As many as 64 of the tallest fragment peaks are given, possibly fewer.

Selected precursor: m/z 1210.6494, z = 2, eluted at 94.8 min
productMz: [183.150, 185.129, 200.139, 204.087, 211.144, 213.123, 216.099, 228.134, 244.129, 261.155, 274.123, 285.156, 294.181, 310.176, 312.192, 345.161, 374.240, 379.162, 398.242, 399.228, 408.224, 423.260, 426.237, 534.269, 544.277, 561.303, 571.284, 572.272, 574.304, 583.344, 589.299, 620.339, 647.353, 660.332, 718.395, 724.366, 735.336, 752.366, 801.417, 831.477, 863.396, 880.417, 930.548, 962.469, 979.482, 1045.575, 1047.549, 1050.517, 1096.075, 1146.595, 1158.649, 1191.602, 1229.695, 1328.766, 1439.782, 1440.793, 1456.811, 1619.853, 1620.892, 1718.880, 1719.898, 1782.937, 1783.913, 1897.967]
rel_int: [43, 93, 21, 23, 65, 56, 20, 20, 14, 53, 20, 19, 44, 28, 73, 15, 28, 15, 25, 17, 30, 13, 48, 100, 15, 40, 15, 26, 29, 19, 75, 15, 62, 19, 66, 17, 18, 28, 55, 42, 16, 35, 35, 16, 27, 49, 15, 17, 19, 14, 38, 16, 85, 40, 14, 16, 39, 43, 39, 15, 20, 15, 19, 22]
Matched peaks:
m/z 183.150: int PL-CO
m/z 185.129: a2
m/z 200.139: int QV-CO
m/z 211.144: int PL
m/z 213.123: b2
m/z 216.099: int TN
m/z 228.134: int QV
m/z 244.129: y2-NH3
m/z 261.155: y2
m/z 274.123: int LC[Carbamidomethyl]
m/z 294.181: int PLT-H2O
m/z 310.176: b3
m/z 312.192: int PLT
m/z 345.161: int ALC[Carbamidomethyl]
m/z 374.240: y3
m/z 379.162: int TNY
m/z 423.260: b4
m/z 426.237: int PLTN
m/z 534.269: y4
m/z 589.299: int PLTNY
m/z 620.339: b6-H2O
m/z 647.353: y5
m/z 718.395: y6
m/z 752.366: int PLTNYY
m/z 801.417: b7
m/z 831.477: y7
m/z 930.548: y8
m/z 1045.575: y9
m/z 1047.549: y18-NH3^2+
m/z 1096.075: y19-NH3^2+
m/z 1158.649: y10
m/z 1191.602: b10
m/z 1229.695: y11
m/z 1328.766: y12
m/z 1439.782: y13-NH3
m/z 1440.793: y13-NH3 isotope
m/z 1456.811: y13
m/z 1619.853: y14
m/z 1782.937: y15
Candidate: [Delta:H(2)C(2)]-SVPLTNYYQVALDVLALC[Carbamidomethyl]INK (0.80) / other (0.20)

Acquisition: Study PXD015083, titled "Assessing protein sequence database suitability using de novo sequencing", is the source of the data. Experimental condition: organism: Leucoraja erinacea (little skate); material: ampullae of Lorenzini hydrogel; extract: tryptic digest, MCX solid phase extraction. For digestion, trypsin was used. Fragmented using HCD.